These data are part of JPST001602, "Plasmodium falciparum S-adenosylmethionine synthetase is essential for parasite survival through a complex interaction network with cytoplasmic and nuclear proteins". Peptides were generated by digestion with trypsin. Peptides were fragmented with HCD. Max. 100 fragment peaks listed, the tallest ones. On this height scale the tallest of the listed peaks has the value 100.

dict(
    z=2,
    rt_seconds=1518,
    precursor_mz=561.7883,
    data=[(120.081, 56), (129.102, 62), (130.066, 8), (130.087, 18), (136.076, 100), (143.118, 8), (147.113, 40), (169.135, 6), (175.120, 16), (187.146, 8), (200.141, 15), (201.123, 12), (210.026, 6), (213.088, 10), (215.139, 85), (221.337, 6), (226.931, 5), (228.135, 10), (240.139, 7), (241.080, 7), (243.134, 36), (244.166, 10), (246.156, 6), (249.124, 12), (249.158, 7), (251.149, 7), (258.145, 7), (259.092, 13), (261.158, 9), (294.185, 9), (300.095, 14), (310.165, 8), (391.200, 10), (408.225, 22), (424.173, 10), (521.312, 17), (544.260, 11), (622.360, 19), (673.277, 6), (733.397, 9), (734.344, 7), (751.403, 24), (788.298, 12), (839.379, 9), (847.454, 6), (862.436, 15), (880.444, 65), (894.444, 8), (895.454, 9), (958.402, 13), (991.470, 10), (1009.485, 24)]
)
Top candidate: LEEETLNFK (very high, 99%)
Modified residues: none; Calculated mass: 1121.5605 Da; Intensity explained: 62%; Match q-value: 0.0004; Observed mass: 1121.562 Da; Order not fixed by the main ion series: none
Annotated peaks: {"215.139": "a2", "880.444": "y7", "129.102": "y1-H2O", "120.081": "imm(F)", "147.113": "y1", "243.134": "b2", "1009.485": "y8", "751.403": "y6", "408.225": "y3", "622.360": "y5", "130.087": "y1-NH3", "521.312": "y4", "200.141": "LN-CO internal", "862.436": "y7-H2O", "259.092": "EE internal", "991.470": "y8-H2O", "228.135": "LN internal", "391.200": "y3-NH3", "261.158": "y4(2+)", "294.185": "y2", "733.397": "y6-H2O", "241.080": "EE-H2O internal"}